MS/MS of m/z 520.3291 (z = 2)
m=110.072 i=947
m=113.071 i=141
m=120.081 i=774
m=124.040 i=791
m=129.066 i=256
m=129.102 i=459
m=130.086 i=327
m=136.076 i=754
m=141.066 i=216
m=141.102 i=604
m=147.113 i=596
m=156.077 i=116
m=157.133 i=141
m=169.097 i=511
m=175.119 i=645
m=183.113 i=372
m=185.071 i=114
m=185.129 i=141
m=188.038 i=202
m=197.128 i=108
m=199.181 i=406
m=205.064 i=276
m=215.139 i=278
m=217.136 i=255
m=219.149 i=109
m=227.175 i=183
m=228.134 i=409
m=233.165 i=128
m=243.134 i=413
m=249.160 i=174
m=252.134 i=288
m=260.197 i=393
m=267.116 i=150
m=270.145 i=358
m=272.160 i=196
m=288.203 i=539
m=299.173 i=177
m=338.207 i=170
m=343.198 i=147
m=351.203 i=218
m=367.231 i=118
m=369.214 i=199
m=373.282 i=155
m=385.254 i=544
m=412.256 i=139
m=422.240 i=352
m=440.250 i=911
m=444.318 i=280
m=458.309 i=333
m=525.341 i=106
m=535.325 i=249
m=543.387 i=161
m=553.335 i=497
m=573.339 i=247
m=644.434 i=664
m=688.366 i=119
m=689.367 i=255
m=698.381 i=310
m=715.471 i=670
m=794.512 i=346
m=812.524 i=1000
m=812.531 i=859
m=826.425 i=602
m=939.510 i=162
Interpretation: GAVPATVAILK - almost certain, 99%
Modified residues: none | Molecular formula: C48H86N12O13 | Monoisotopic mass: 1038.6437 Da | Precursor error: -0.1 ppm | Share of listed intensity explained: 37% | Backbone bonds with an ion: 9 of 10
Marked peaks: y8 = 812.524; int PATVA = 440.250; y7 = 715.471; y6 = 644.434; y1 = 147.113; int PATVAI = 553.335; y1-H2O = 129.102; b3 = 228.134; y2 = 260.197; int PAT = 270.145; y8-H2O = 794.512; y1-NH3 = 130.086; int PAT-H2O = 252.134; y4 = 444.318; b2 = 129.066; int VPAT = 369.214; int ATV = 272.160; y5 = 543.387; y3 = 373.282; int ATVA = 343.198

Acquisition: Organisms in this study: Spodoptera frugiperda and Trichoplusia ni. Experimental condition: strain: Sf21; material: cells; extract: tryptic peptides, high pH reversed-phase prefractionated; method: MaxQuant Andromeda peak list, HCD FTMS. Peptides were generated by digestion with trypsin. These are deconvoluted peaks, so an ion of higher charge, the precursor included, can appear at its 1+ m/z.